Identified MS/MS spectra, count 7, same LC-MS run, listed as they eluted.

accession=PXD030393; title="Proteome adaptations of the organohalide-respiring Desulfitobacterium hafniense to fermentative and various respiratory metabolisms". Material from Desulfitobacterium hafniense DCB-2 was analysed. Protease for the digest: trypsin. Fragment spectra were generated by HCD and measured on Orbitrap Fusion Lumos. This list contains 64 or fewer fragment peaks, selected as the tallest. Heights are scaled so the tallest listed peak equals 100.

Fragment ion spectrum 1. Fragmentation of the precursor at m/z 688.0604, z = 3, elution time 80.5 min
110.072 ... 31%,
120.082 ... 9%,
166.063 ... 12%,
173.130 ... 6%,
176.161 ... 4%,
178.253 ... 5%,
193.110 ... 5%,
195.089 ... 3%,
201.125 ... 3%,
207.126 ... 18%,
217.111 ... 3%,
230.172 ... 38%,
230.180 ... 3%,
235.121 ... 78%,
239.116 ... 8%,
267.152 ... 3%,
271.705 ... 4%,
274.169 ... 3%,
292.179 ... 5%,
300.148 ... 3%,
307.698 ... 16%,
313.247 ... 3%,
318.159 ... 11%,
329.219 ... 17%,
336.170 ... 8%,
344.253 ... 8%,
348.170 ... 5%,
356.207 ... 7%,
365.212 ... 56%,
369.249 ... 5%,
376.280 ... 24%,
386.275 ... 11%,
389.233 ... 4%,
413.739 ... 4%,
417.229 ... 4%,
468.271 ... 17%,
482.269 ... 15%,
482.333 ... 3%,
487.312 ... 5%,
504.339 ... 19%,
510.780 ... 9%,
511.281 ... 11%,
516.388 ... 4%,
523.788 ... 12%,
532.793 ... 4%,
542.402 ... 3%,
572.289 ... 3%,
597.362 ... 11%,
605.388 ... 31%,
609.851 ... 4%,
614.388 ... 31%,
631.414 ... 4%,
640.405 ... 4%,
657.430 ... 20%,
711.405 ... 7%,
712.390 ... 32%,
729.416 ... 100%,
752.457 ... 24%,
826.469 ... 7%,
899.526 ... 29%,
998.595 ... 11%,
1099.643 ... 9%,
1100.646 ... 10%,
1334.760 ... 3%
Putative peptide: [+229.1629]-RLDDPHTVFFTQK[+229.1629] (prob. 99%)
Fragment annotation: 376.280 = y1, 504.339 = y2, 605.388 = y3, 752.457 = y4, 899.526 = y5, 998.595 = y6, 1099.643 = y7, 386.275 = b1, 614.388 = b3, 307.698 = b3++, 729.416 = b4, 365.212 = b4++, 826.469 = b5, 413.739 = b5++, 482.269 = b6++, 532.793 = b7++, 487.312 = y2-NH3, 609.851 = y8-H2O++, 482.333 = b2-NH3, 597.362 = b3-NH3, 711.405 = b4-H2O, 712.390 = b4-NH3, 356.207 = b4-H2O++, 523.788 = b7-H2O++, 173.130 = internal TV-CO, 201.125 = internal TV, 207.126 = internal PH-CO, 235.121 = internal PH, 239.116 = internal HT, 318.159 = internal PHT-H2O, 336.170 = internal PHT, 110.072 = imm H, 120.082 = imm F, 230.172 = whole tag, 1100.646 = y7 isotope

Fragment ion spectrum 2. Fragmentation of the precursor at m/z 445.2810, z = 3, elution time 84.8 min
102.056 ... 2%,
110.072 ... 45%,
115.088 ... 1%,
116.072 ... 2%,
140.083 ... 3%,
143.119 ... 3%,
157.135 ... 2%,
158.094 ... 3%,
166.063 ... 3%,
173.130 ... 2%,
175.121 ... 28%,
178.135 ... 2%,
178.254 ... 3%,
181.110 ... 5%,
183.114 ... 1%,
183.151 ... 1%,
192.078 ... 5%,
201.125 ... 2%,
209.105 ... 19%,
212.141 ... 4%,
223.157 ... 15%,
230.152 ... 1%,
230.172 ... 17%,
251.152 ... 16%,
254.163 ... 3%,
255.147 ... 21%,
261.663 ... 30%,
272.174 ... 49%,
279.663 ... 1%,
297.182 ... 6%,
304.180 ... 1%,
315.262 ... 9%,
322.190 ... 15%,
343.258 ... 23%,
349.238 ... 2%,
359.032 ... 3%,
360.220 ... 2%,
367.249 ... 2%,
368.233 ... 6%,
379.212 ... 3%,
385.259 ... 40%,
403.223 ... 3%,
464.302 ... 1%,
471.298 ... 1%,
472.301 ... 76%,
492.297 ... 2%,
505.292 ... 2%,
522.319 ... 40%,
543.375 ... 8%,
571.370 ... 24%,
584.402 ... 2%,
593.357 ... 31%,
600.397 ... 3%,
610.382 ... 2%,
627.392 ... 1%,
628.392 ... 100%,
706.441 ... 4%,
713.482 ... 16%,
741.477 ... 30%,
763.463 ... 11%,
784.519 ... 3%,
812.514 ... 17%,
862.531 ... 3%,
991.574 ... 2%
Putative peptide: [+229.1629]-LEVGLAHLPR (prob. 99%)
Fragment annotation: 175.121 = y1, 272.174 = y2, 385.259 = y3, 522.319 = y4, 261.663 = y4++, 593.357 = y5, 297.182 = y5++, 706.441 = y6, 763.463 = y7, 862.531 = y8, 991.574 = y9, 343.258 = b1, 472.301 = b2, 571.370 = b3, 628.392 = b4, 741.477 = b5, 812.514 = b6, 158.094 = y1-NH3, 254.163 = y2-H2O, 255.147 = y2-NH3, 367.249 = y3-H2O, 368.233 = y3-NH3, 505.292 = y4-NH3, 610.382 = b4-H2O, 315.262 = a1, 543.375 = a3, 600.397 = a4, 713.482 = a5, 784.519 = a6, 181.110 = internal AH-CO, 209.105 = internal AH, 223.157 = internal HL-CO, 251.152 = internal HL, 322.190 = internal LAH, 379.212 = internal GLAH, 102.056 = imm E, 110.072 = imm H, 230.172 = whole tag

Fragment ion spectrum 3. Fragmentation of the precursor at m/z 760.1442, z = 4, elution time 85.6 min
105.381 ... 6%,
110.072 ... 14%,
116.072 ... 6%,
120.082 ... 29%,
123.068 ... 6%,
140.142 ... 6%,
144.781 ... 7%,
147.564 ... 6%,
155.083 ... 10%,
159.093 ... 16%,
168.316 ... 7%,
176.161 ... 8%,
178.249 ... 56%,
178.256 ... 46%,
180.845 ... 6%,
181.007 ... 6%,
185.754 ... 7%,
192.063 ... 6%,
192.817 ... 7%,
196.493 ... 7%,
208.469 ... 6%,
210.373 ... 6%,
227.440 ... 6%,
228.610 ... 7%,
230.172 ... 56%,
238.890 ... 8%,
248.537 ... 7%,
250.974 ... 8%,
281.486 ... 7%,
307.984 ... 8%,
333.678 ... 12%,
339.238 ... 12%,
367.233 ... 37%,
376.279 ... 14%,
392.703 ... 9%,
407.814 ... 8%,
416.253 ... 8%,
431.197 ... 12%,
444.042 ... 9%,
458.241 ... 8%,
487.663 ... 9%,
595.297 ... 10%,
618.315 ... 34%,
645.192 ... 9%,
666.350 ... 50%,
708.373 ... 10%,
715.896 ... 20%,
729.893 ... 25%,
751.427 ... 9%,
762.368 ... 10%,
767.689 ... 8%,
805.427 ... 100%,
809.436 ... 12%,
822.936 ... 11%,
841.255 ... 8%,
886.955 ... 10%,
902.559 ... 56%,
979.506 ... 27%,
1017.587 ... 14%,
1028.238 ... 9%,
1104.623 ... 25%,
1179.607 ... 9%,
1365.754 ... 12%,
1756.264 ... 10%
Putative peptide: [+229.1629]-HPSDPVTRPNQWQANFQPGEFISR (prob. 90%)
Fragment annotation: 708.373 = y6, 805.427 = y7, 367.233 = b1, 666.350 = b4, 333.678 = b4++, 729.893 = b11++, 822.936 = b12++, 979.506 = b15++, 123.068 = y2-NH3++, 458.241 = y8-H2O++, 339.238 = a1, 431.197 = internal PGEF, 110.072 = imm H, 120.082 = imm F, 159.093 = imm W, 230.172 = whole tag

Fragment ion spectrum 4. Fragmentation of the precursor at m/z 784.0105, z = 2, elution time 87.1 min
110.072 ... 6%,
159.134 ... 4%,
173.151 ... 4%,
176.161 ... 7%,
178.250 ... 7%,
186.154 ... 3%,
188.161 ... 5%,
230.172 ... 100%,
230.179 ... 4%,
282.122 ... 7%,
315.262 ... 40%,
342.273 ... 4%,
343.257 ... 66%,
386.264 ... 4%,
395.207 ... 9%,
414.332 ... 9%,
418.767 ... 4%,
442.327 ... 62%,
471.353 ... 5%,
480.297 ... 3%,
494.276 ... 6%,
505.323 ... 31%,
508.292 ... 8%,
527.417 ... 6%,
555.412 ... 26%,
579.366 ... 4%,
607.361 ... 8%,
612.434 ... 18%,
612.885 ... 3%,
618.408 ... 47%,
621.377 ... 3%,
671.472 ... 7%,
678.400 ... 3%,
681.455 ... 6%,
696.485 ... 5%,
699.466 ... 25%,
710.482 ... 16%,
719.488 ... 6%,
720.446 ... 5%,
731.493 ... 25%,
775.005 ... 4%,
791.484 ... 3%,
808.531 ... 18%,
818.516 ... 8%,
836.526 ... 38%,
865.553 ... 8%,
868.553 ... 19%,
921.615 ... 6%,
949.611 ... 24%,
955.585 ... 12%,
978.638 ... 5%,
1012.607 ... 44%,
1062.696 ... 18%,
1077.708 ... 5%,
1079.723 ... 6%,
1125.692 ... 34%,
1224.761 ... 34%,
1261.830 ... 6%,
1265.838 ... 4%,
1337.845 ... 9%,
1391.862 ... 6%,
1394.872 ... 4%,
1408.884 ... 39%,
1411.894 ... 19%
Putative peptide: [+229.1629]-IVIGSHILK[+229.1629]E (prob. 99%)
Fragment annotation: 505.323 = y2, 618.408 = y3, 731.493 = y4, 868.553 = y5, 955.585 = y6, 1012.607 = y7, 1125.692 = y8, 1224.761 = y9, 612.885 = y9++, 343.257 = b1, 442.327 = b2, 555.412 = b3, 612.434 = b4, 699.466 = b5, 836.526 = b6, 418.767 = b6++, 949.611 = b7, 1062.696 = b8, 710.482 = b9++, 681.455 = b5-H2O, 818.516 = b6-H2O, 315.262 = a1, 414.332 = a2, 527.417 = a3, 671.472 = a5, 808.531 = a6, 921.615 = a7, 775.005 = precursor-H2O++, 282.122 = internal GSH, 395.207 = internal IGSH, 471.353 = internal LK[+229.1629], 110.072 = imm H, 230.172 = whole tag

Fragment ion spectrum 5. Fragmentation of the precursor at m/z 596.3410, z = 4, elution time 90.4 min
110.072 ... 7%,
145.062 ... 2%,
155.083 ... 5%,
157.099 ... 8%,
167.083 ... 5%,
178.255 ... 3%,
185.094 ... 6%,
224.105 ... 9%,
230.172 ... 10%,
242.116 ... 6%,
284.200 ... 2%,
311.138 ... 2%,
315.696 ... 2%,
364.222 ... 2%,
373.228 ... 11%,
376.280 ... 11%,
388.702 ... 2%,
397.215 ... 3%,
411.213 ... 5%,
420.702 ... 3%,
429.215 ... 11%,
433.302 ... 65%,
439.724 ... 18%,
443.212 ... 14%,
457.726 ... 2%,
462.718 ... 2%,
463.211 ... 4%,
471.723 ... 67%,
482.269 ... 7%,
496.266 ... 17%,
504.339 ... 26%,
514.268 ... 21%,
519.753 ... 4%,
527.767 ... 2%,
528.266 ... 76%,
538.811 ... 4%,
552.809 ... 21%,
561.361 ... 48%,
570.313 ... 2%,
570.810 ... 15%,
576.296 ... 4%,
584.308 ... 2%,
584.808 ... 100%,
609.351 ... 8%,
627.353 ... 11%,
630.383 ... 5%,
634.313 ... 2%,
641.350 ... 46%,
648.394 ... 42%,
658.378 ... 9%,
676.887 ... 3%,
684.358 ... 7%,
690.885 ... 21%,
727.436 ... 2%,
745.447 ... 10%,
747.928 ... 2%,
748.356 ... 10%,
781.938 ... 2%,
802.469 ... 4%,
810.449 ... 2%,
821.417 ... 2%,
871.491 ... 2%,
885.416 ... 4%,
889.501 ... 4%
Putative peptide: [+229.1629]-M[+15.9949]EQNHGLLIVLSGPSGAGK[+229.1629] (prob. 99%)
Fragment annotation: 376.280 = y1, 433.302 = y2, 504.339 = y3, 561.361 = y4, 648.394 = y5, 745.447 = y6, 373.228 = y6++, 802.469 = y7, 889.501 = y8, 634.313 = b3, 748.356 = b4, 885.416 = b5, 443.212 = b5++, 471.723 = b6++, 528.266 = b7++, 584.808 = b8++, 641.350 = b9++, 690.885 = b10++, 630.383 = y5-H2O, 315.696 = y5-H2O++, 727.436 = y6-H2O, 364.222 = y6-H2O++, 871.491 = y8-H2O, 570.313 = b3-CH4SO, 684.358 = b4-CH4SO, 821.417 = b5-CH4SO, 462.718 = b6-H2O++, 463.211 = b6-NH3++, 519.753 = b7-NH3++, 576.296 = b8-NH3++, 781.938 = b12-H2O++, 810.449 = b13-H2O++, 145.062 = internal SG, 155.083 = internal GP, 157.099 = internal PS-CO, 167.083 = internal PS-H2O, 185.094 = internal PS, 224.105 = internal SGP-H2O, 242.116 = internal SGP, 284.200 = internal GLL, 110.072 = imm H, 230.172 = whole tag

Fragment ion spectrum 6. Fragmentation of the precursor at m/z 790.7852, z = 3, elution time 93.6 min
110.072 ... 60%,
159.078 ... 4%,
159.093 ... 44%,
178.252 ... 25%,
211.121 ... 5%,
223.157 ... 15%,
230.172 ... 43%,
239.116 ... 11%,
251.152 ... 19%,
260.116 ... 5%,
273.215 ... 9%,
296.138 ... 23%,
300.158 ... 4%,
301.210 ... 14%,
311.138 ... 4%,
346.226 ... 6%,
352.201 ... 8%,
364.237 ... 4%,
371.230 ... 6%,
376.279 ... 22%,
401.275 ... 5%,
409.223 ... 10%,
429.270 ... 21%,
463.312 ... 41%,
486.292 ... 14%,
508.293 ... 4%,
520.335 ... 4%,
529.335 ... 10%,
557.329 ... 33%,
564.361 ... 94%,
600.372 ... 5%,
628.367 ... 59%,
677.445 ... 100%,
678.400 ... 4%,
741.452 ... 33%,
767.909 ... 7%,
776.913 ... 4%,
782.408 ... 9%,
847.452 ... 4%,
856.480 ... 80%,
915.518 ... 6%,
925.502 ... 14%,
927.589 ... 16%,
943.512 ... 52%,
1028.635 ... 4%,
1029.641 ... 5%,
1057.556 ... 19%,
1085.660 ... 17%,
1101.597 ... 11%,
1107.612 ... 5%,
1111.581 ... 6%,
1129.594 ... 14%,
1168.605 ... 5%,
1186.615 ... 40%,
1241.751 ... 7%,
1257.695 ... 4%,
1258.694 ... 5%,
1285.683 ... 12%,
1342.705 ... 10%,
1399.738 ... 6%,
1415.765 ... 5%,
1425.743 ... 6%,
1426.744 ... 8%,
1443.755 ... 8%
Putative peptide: [+229.1629]-AQGAAIDSWGVGTHLITSK[+229.1629] (prob. 99%)
Fragment annotation: 376.279 = y1, 463.312 = y2, 564.361 = y3, 677.445 = y4, 927.589 = y6, 1028.635 = y7, 1085.660 = y8, 1241.751 = y10, 301.210 = b1, 429.270 = b2, 486.292 = b3, 557.329 = b4, 628.367 = b5, 741.452 = b6, 856.480 = b7, 943.512 = b8, 1129.594 = b9, 1186.615 = b10, 1285.683 = b11, 1342.705 = b12, 1443.755 = b13, 847.452 = b15++, 223.157 = y2-H2O++, 925.502 = b8-H2O, 1111.581 = b9-H2O, 1168.605 = b10-H2O, 1425.743 = b13-H2O, 273.215 = a1, 401.275 = a2, 529.335 = a4, 600.372 = a5, 915.518 = a8, 1101.597 = a9, 1257.695 = a11, 1415.765 = a13, 159.078 = internal GT, 211.121 = internal TH-CO, 239.116 = internal TH, 251.152 = internal HL, 296.138 = internal GTH, 300.158 = internal AID, 352.201 = internal THL, 364.237 = internal HLI, 409.223 = internal GTHL, 110.072 = imm H, 159.093 = imm W, 230.172 = whole tag, 1029.641 = y7 isotope, 1258.694 = a11 isotope, 1426.744 = b13-H2O isotope

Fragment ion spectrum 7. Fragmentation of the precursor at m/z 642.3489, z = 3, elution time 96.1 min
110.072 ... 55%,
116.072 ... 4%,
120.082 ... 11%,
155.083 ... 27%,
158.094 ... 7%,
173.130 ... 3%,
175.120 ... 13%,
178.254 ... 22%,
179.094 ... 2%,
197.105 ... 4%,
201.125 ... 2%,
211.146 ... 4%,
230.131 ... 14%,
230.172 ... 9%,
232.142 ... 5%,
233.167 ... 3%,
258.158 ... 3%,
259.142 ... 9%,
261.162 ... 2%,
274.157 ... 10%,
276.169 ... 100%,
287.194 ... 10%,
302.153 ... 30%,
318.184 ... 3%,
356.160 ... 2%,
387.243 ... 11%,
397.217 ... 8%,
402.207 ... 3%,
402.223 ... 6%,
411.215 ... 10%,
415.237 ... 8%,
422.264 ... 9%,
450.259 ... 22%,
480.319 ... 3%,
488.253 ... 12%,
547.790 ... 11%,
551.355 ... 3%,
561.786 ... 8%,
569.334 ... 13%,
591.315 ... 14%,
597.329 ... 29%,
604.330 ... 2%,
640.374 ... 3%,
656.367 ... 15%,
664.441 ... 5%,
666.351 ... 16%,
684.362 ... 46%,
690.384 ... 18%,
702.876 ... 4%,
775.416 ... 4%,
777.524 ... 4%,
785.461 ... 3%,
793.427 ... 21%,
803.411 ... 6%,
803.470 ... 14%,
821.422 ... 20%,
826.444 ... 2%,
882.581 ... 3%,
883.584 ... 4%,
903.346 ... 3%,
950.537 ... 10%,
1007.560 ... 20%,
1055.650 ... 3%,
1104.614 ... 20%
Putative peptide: [+229.1629]-GYFSHPGFLVSIDTR (prob. 99%)
Fragment annotation: 175.120 = y1, 276.169 = y2, 591.315 = y5, 690.384 = y6, 803.470 = y7, 950.537 = y8, 1007.560 = y9, 1104.614 = y10, 287.194 = b1, 450.259 = b2, 597.329 = b3, 684.362 = b4, 821.422 = b5, 411.215 = b5++, 488.253 = b7++, 561.786 = b8++, 158.094 = y1-NH3, 258.158 = y2-H2O, 259.142 = y2-NH3, 785.461 = y7-H2O, 666.351 = b4-H2O, 803.411 = b5-H2O, 402.207 = b5-H2O++, 422.264 = a2, 569.334 = a3, 656.367 = a4, 793.427 = a5, 155.083 = internal PG, 173.130 = internal SI-CO, 201.125 = internal SI, 233.167 = internal FL-CO, 261.162 = internal FL, 302.153 = internal PGF, 318.184 = internal GFL, 415.237 = internal PGFL, 110.072 = imm H, 120.082 = imm F, 230.172 = whole tag